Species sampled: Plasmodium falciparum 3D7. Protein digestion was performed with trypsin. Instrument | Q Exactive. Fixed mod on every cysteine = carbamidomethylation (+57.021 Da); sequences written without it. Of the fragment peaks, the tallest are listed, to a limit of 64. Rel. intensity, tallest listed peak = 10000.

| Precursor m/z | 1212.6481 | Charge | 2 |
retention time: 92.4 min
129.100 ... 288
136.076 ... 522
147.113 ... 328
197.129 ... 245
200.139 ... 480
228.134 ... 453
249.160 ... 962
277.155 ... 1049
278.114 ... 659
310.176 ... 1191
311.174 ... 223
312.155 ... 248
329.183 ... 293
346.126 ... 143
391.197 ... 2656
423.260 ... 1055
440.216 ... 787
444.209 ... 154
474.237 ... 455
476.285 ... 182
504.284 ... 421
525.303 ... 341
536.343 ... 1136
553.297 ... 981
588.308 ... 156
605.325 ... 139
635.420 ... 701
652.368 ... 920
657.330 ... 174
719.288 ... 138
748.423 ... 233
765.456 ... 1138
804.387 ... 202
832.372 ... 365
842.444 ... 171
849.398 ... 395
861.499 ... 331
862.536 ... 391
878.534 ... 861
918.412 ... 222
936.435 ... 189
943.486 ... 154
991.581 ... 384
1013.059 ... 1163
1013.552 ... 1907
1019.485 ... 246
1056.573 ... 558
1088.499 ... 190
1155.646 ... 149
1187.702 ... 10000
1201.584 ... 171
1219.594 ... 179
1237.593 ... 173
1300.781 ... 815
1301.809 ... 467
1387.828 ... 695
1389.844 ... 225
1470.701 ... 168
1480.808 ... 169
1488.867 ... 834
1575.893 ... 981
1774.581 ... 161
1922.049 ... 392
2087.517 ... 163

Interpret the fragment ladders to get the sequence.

Taking the precursor at m/z 1212.6481 with its charge of 2+, we get a neutral mass of 2423.282 Da.

The y series goes from the C-terminus, and its starting value is water plus a proton (19.018):
y1 147.113: +128.095 = K
y2 310.176: +163.063 = Y
y3 423.260: +113.084 = L/I
y4 536.343: +113.083 = L/I
y5 635.420: +99.077 = V
y7 862.536: +227.116 = possibly L/I + N, or Q + V
y8 991.581: +129.045 = E
y10 1187.702: +196.121 = possibly P + V
y11 1300.781: +113.079 = L/I
y12 1387.828: +87.047 = S
y13 1488.867: +101.039 = T
y14 1575.893: +87.026 = S
Gap from the last y ion to MH+: 848.40 = a gap, left open

The b series goes from the N-terminus, and its starting value is a proton (1.007):
b2 277.155: +276.148 = possibly L/I + Y
b3 391.197: +114.042 = N
b4 504.284: +113.087 = L/I
b5 605.325: +101.041 = T
b7 849.398: +244.073 = possibly D + E, or M(+15.99) + P
b8 936.435: +87.037 = S
b? 1237.593: +301.158 = a gap, left open

Result: <276.148>NLT<244.073>STSL<196.121>E<227.116>VLLYK, incomplete where a mass is shown. L stands for leucine or isoleucine, which have the same mass.

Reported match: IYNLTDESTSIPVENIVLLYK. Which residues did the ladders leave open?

IY weighs 276.147, for the gap of 276.148.
DE weighs 244.070, for the gap of 244.073.
PV weighs 196.121, for the gap of 196.121.
NI weighs 227.127, for the gap of 227.116.
The whole peptide comes to 2423.284 Da, against 2423.282 measured.

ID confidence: 99%
Fragment ions: 136.08: Imm-Y | 147.11: y1 | 197.13: internal PV | 200.14: internal NL-28 | 228.13: internal NL | 249.16: a2 | 277.16: b2 | 278.11: internal YN | 310.18: y2 | 311.17: internal NLT-18 | 329.18: internal NLT | 346.13: internal TDE | 391.20: b3 | 423.26: y3 | 440.22: internal PVEN | 444.21: internal NLTD | 476.29: a4 | 504.28: b4 | 536.34: y4 | 553.30: internal PVENI | 588.31: b5-17 | 605.33: b5 | 635.42: y5 | 652.37: internal PVENIV | 832.37: b7-17 | 849.40: b7 | 862.54: y7 | 918.41: b8-18 | 936.44: b8 | 991.58: y8 | 1187.70: y10 | 1219.59: b11-18 | 1237.59: b11 | 1300.78: y11 | 1387.83: y12 | 1488.87: y13 | 1575.89: y14